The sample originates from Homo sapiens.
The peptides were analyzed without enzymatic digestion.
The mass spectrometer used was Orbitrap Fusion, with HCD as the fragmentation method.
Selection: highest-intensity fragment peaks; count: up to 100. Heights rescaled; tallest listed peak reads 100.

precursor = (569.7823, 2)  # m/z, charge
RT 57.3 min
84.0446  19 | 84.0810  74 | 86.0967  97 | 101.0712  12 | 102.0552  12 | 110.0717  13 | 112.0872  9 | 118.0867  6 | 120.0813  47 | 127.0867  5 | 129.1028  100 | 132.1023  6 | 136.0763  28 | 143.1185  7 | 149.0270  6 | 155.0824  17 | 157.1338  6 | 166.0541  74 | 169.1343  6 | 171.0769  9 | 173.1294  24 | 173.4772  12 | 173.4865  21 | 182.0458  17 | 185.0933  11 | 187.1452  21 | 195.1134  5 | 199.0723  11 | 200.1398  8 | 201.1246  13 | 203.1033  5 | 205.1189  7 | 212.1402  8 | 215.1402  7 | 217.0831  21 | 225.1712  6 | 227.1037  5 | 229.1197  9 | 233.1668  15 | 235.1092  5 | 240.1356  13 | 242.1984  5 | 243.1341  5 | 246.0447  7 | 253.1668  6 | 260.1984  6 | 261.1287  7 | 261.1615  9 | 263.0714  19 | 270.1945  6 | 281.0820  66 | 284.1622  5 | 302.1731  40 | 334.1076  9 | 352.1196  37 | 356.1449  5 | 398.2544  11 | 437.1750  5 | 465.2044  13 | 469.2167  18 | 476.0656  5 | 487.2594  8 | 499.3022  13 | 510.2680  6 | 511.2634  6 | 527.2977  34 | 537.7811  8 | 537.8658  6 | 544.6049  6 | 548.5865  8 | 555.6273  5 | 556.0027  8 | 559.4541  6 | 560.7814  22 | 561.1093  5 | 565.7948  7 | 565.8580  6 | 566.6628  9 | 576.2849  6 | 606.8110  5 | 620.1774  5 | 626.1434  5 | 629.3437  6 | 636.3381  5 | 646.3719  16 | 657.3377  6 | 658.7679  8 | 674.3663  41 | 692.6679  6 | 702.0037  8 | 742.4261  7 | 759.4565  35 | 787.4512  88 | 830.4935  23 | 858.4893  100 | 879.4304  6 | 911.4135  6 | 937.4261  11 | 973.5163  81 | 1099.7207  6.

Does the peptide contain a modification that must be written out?
Affirmative: oxidation on M9.

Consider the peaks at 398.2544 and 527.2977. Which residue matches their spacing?
Gap 129.0433: glutamate (E), residue mass 129.0426.

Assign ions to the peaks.
858.4893 [b7] | 86.0967 [imm(L/I)] | 787.4512 [b6] | 973.5163 [b8] | 166.0541 [y1] | 281.0820 [y2] | 120.0813 [imm(F)] | 674.3663 [b5] | 352.1196 [y3] | 759.4565 [a6] | 527.2977 [b4] | 830.4935 [a7] | 560.7814 [precursor-H2O++] | 217.0831 [y2-CH4SO] | 84.0446 [imm(E-H2O)] | 263.0714 [y2-H2O] | 646.3719 [a5] | 233.1668 [internal FL-CO] | 499.3022 [a4] | 465.2044 [y4] | 101.0712 [imm(Q)] | 102.0552 [imm(E)] | 398.2544 [b3] | 334.1076 [y3-H2O] | 261.1615 [internal FL] | 112.0872 [imm(R-NH3)] | 487.2594 [b8++] | 253.1668 [b2-NH3] | 657.3377 [b5-NH3] | 510.2680 [b4-NH3] | 270.1945 [b2] | 242.1984 [a2]

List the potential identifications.
RLQEFLADM(ox)
Match confidence: 0.99

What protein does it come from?
Cell division control protein 45 homolog (CDC45, O75419), residues 310 to 318.

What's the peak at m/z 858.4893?
You are looking at b7 at m/z 858.4893, which corresponds to the first 7 residues (RLQEFLA), charge 1+.

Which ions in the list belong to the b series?
b2, b3, b4, b5, b6, b7 and b8.

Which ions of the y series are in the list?
y1, y2, y3 and y4.